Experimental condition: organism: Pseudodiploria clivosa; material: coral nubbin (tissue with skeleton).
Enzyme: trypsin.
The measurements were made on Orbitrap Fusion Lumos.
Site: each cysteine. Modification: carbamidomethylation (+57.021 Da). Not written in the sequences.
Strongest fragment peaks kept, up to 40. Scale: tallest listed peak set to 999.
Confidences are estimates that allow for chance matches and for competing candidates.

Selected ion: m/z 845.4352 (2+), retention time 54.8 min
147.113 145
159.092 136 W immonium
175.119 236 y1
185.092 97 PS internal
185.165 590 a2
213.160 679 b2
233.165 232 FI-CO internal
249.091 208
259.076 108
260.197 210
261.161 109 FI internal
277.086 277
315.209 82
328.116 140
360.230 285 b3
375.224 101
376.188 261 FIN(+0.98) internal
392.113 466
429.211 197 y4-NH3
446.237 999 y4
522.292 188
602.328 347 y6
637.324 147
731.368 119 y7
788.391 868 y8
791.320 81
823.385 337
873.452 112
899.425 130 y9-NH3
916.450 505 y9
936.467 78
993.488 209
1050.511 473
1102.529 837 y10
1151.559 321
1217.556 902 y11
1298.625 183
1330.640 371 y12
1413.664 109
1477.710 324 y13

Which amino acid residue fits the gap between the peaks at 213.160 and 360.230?
The distance between the peaks is 147.070, which fits the residue mass of phenylalanine (F), 147.068.

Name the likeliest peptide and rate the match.
IVFIN(+0.98)WQGEGVPSSR
Reliability: 99%

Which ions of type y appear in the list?
y1, y4, y6, y7, y8, y9, y10, y11, y12 and y13.

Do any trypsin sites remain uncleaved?
No site was missed.